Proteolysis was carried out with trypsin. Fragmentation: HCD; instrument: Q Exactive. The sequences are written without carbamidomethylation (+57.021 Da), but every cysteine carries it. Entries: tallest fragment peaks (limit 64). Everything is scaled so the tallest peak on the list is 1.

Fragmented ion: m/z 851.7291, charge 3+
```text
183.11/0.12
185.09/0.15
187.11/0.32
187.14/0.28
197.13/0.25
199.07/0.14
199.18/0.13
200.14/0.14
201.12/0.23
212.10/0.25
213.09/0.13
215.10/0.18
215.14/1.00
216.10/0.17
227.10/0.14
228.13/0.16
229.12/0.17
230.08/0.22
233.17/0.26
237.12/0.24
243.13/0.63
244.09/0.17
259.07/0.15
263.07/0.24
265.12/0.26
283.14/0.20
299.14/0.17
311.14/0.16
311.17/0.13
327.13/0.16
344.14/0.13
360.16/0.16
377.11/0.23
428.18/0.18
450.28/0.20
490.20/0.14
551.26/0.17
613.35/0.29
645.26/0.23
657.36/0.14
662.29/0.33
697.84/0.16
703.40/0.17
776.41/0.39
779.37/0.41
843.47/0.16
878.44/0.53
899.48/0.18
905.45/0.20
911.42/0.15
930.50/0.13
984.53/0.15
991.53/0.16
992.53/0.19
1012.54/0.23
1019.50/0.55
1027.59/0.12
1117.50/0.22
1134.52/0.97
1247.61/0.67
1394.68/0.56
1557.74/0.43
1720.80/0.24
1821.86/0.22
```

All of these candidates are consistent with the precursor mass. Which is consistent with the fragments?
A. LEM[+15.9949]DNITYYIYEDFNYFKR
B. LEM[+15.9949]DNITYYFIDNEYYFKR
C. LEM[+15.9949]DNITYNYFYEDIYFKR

Answer: B (LEM[+15.9949]DNITYYFIDNEYYFKR). Matched b and y ions by option: 10 for A, 15 for B and 8 for C.

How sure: confident, 99%
Peak annotations:
| m/z | ion |
|---|---|
| 200.14 | internal NI-CO |
| 201.12 | internal ID-CO |
| 215.14 | a2 |
| 216.10 | internal NE-CO |
| 228.13 | internal NI |
| 229.12 | internal ID |
| 230.08 | internal DN |
| 237.12 | internal TY-CO |
| 243.13 | b2 |
| 244.09 | internal NE |
| 263.07 | internal M[+15.9949]D |
| 265.12 | internal TY |
| 283.14 | internal YF-CO |
| 299.14 | internal YY-CO |
| 311.14 | internal YF |
| 327.13 | internal YY |
| 377.11 | internal M[+15.9949]DN |
| 428.18 | internal TYY |
| 450.28 | y3 |
| 490.20 | internal M[+15.9949]DNI |
| 613.35 | y4 |
| 697.84 | y10++ |
| 776.41 | y5 |
| 779.37 | y11++ |
| 905.45 | y6 |
| 911.42 | y13++ |
| 1019.50 | y7 |
| 1117.50 | y8-NH3 |
| 1134.52 | y8 |
| 1247.61 | y9 |
| 1394.68 | y10 |
| 1557.74 | y11 |
| 1720.80 | y12 |
| 1821.86 | y13 |